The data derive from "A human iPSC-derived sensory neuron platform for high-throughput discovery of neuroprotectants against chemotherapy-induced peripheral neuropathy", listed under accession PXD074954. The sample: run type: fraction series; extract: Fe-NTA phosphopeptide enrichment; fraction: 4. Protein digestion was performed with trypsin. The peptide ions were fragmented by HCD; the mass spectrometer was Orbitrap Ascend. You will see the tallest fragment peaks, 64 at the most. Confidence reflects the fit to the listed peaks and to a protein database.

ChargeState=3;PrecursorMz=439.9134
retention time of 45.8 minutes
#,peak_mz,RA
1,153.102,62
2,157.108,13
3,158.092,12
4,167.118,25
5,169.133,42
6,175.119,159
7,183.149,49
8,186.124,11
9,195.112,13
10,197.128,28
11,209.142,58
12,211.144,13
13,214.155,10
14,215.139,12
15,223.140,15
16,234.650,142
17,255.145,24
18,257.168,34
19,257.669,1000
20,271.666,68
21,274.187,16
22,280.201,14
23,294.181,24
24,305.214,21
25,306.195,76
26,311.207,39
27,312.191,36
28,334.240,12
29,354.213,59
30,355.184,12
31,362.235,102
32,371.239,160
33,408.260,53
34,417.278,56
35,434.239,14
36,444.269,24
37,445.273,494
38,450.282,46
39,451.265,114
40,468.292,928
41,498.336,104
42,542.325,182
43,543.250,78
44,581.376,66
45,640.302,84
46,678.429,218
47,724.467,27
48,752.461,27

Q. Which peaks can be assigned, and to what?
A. y1 +R at 175.119, y2 +V at 274.187, y3 +P at 371.239, y3^2 at 186.124, y4 +P at 468.292, y4^2 at 234.650, y5 +L at 581.376, y6 +P at 678.429, b1 +(+304.21)-G at 362.235, b2 +T(+79.97) at 543.250, b3 +P at 640.302, y1-H2O at 157.108, y1-NH3 at 158.092, y3-NH3 at 354.213, y4-H2O at 450.282, y4-NH3 at 451.265, b2-H3PO4 at 445.273, b3-H3PO4 at 542.325, b5-H3PO4 at 752.461, a1 at 334.240, p-NH3^3 at 434.239, internal PP-CO at 167.118, internal PV-CO at 169.133, internal PL-CO at 183.149, internal PP at 195.112, internal PV at 197.128, internal PL at 211.144, internal PPV at 294.181, tag ion at 305.214

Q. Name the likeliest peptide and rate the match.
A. (+304.21)-GT(+79.97)PPLPPVR
How sure: 99%